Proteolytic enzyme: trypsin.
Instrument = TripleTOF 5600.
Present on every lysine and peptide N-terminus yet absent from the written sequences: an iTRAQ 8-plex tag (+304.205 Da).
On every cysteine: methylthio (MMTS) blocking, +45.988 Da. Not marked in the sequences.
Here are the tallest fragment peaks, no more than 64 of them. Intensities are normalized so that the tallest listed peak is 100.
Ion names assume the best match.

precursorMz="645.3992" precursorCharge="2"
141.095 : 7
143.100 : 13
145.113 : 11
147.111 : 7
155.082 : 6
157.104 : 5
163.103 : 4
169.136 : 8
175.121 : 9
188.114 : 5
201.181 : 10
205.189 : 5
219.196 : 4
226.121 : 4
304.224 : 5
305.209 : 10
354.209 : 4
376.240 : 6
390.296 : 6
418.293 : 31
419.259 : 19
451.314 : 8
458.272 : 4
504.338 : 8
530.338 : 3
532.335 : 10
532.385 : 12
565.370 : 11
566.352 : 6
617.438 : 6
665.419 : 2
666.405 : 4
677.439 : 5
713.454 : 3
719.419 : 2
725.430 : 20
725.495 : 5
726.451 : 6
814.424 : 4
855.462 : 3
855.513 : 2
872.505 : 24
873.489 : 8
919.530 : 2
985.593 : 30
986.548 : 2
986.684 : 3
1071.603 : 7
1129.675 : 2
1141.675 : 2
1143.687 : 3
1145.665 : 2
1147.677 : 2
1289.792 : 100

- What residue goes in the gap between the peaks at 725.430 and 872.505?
  A difference of 147.075 is observed; it matches phenylalanine (F), residue mass 147.068.

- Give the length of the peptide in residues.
  Residues: 9.

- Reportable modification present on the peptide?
  No modification to report.

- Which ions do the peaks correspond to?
  175.121 [y1] | 458.272 [y4] | 725.430 [y7] | 872.505 [y8] | 418.293 [b1] | 565.370 [b2] | 354.209 [y3-NH3] | 855.462 [y8-NH3] | 390.296 [a1] | 1289.792 [p]

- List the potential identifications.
  IFPGLSPVR (95%)

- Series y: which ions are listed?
  y1, y4, y7 and y8.